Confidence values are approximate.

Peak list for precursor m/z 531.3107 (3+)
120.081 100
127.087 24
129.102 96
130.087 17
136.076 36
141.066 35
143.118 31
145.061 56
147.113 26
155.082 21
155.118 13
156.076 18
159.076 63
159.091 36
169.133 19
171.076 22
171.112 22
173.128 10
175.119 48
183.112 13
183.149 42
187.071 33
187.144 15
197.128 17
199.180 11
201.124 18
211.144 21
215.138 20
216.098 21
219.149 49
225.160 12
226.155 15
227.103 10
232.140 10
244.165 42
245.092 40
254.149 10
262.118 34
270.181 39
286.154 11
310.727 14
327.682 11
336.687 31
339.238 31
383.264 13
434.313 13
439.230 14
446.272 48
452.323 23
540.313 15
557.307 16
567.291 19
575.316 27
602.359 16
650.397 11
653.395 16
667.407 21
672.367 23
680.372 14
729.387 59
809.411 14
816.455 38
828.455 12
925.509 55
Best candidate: SGAPIKIPVGPETLGR
Posterior probability: 99%
Formula: C71H122N20O21
Precursor mass error: +0.6 ppm
Explained intensity: 29%
Bonds covered: 10 of 15
Species: Mus musculus
Specificity: one end was not made by the enzyme
Order taken from the database: S1-G2, P4-I7, T13-L14
Explained peaks: 729.387 y_7, 145.061 b_2, 925.509 y_9, 446.272 y_4, 175.119 y_1, 336.687 y_6++, 339.238 int. PIK, 575.316 y_5, 672.367 y_6, 452.323 int. PIKI, 667.407 b_7, 216.098 b_3, 557.307 y_5-H2O, 828.455 y_8, 327.682 y_6-H2O++, 254.149 int. PVG, 232.140 y_2

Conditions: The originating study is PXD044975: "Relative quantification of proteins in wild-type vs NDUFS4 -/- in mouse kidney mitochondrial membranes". The biological material was derived from Mus musculus. Experimental condition: material: kidney mitochondrial membranes; genotype: Ndufs4 knockout (-/-); health: Leigh syndrome model; time: age 4-5 weeks. The proteins had been digested by trypsin. Note that the data were acquired on Q Exactive HF with HCD fragmentation.